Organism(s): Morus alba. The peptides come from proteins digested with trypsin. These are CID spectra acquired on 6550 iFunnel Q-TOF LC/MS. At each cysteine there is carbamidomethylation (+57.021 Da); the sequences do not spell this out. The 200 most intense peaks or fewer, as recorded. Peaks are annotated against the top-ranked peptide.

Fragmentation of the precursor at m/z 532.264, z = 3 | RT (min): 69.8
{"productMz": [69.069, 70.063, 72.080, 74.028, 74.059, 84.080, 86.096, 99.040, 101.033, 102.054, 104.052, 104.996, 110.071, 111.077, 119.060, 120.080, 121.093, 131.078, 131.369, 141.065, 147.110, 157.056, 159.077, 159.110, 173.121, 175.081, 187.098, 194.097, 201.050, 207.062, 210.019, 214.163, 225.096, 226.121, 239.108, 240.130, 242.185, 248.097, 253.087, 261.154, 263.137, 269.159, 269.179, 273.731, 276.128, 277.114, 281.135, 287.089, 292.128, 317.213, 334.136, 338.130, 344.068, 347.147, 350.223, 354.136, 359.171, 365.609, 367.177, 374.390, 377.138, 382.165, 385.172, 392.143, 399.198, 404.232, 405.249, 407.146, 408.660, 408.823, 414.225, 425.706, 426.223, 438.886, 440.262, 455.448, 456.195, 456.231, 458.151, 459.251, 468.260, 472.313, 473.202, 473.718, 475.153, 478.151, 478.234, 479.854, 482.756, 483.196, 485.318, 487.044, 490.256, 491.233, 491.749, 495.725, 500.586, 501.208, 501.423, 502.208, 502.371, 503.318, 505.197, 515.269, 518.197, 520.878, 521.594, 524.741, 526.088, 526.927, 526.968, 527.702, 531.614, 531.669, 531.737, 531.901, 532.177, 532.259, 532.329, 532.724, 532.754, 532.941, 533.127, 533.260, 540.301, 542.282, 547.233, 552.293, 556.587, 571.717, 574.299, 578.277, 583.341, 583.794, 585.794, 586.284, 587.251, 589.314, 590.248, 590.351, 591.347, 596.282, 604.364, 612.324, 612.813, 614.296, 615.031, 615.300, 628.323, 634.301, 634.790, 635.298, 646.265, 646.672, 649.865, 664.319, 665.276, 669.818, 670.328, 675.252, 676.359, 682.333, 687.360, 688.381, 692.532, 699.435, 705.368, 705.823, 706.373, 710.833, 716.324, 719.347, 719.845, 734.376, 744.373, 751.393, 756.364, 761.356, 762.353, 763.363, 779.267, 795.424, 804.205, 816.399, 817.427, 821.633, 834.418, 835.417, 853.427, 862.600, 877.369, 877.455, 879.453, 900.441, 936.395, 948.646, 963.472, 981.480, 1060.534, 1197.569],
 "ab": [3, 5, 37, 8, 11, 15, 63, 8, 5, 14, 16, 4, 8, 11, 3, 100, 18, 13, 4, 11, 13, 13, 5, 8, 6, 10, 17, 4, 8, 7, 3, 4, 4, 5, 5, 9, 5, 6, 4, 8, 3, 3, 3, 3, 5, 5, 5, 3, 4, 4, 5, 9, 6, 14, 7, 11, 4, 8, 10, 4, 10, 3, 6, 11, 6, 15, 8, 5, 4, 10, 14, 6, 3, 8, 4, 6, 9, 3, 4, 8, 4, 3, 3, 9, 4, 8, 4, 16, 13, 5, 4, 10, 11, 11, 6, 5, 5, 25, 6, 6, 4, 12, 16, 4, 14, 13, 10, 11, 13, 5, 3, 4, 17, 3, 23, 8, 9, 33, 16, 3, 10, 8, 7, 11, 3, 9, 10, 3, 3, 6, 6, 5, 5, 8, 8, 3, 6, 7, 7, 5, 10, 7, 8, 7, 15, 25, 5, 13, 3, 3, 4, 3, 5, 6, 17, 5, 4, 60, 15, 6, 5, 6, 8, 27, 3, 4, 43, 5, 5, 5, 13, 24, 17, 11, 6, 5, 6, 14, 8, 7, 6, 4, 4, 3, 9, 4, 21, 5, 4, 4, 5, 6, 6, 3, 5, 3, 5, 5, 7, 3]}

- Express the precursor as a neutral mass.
  Result 1593.770 Da; calc: (m/z − 1.00728) × 3.

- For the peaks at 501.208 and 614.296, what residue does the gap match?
  A residue mass of 113.084, that of leucine or isoleucine (L/I), matches the observed gap of 113.088.

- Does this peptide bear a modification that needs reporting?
  No, nothing to report.

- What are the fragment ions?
  147.110 y1, 74.059 y1(2+), 317.213 y3, 159.110 y3(2+), 503.318 y5, 590.351 y6, 705.368 y7, 834.418 y8, 981.480 y9, 253.087 b2, 354.136 b3, 501.208 b4, 614.296 b5, 761.356 b6, 242.185 y2-18, 687.360 y7-18, 816.399 y8-18, 963.472 y9-18, 612.324 y11-18(2+), 612.813 y11-17(2+), 483.196 b4-18, 596.282 b5-18, 587.251 b10-18(2+), 225.096 a2, 532.259 precursor(3+), 392.143 internal FED, 72.080 imm. V, 84.080 imm. K-17, 86.096 imm. L/I, 102.054 imm. E, 110.071 imm. H, 120.080 imm. F, 502.208 b4 M+1, 615.300 b5 M+1, 706.373 y7 M+1, 762.353 b6 M+1, 763.363 b6 M+2, 835.417 y8 M+1

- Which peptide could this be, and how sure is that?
  DHTFIFEDSVSGIK (confidence 0.99)

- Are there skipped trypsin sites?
  No, none.

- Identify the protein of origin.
  Phosphorylated carbohydrates phosphatase (L484_023341, W9S5E8, Morus notabilis), residues 182 to 195.